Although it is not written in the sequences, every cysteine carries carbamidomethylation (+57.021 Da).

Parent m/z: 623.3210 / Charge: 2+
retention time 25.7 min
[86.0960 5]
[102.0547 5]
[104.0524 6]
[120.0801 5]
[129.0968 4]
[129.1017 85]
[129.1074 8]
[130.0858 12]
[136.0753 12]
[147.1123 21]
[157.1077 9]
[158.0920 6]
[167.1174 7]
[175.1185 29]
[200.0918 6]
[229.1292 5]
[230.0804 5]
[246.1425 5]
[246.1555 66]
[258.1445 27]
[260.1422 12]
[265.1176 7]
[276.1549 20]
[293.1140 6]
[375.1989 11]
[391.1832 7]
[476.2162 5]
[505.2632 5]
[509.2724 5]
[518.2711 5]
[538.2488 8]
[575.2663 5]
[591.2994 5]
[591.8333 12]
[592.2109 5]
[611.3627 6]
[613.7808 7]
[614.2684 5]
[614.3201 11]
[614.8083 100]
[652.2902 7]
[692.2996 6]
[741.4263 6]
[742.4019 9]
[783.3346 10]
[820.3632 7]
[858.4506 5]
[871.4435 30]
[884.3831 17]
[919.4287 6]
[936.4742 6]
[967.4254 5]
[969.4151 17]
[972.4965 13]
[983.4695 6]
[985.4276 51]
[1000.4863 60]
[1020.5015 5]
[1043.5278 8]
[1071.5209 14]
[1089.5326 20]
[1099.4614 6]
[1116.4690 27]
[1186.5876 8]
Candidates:
1. RGLVQGMEEAR (confident)
Formula: C50H88N18O17S
Precursor mass error: -1.7 ppm
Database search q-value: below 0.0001
Protein's organism: Prevotella intermedia
Order taken from the database: G2-L3
Annotated peaks: immonium L/I (86.0960) | immonium E (102.0547) | immonium M (104.0524) | y1-H2O (157.1077) | y1-NH3 (158.0920) | y1 (175.1185) | y2-NH3 (229.1292) | y2 (246.1555) | y3 (375.1989) | b6 (611.3627) | precursor-H2O++ (614.3201) | precursor-NH3++ (614.8083) | y6 (692.2996) | b7 (742.4019) | y7 (820.3632) | b8 (871.4435) | y8 (919.4287) | a9 (972.4965) | b9 (1000.4863) | a10 (1043.5278) | b10 (1071.5209) | y10 (1089.5326)
Probably co-isolated: KMTTMNFDEK (2+), giving y1 (147.1123) | b2 (260.1422) | y2 (276.1549) | y3 (391.1832) | y4 (538.2488) | y5 (652.2902) | y6 (783.3346) | y7 (884.3831) | b8 (969.4151) | y8 (985.4276) | y9 (1116.4690)

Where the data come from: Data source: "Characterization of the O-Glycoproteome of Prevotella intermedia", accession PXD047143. The origin of the sample is Prevotella intermedia ATCC 25611 = DSM 20706. The protease used was trypsin. The instrument used was Orbitrap Fusion Lumos.